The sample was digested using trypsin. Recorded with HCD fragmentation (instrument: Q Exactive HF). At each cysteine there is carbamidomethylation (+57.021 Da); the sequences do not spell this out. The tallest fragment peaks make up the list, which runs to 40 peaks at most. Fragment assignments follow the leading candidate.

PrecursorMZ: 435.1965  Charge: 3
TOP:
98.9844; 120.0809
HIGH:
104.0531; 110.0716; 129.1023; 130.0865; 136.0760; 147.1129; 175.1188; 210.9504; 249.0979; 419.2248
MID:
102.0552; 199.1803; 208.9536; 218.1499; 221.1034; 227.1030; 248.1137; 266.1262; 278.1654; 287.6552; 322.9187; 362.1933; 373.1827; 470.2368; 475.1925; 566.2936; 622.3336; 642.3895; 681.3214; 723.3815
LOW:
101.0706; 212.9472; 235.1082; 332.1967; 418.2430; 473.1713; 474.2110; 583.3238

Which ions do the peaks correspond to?
147.1129  y(1) +K
218.1499  y(2) +A
332.1967  y(3) +N
419.2248  y(4) +S
566.2936  y(5) +F
681.3214  y(6) +D
266.1262  b(2) +QH
129.1023  y(1)-H2O
130.0865  y(1)-NH3
248.1137  b(2)-H2O
249.0979  b(2)-NH3
474.2110  b(4)-H2O
475.1925  b(4)-NH3
101.0706  a(1)
227.1030  internal-PE
235.1082  internal-FS
473.1713  internal-PEMD
102.0552  immonium E
104.0531  immonium M
110.0716  immonium H
120.0809  immonium F

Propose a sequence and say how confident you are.
QHPEMDFSNAK (0.99)
Looks chimeric with: TRDPITGFKDR, 3+, precursor 435.90. Ions: y(1) 175.1188, b(3) 373.1827, y(3) 418.2430, b(4) 470.2368, b(5) 583.3238, y(5) 622.3336, y(6) 723.3815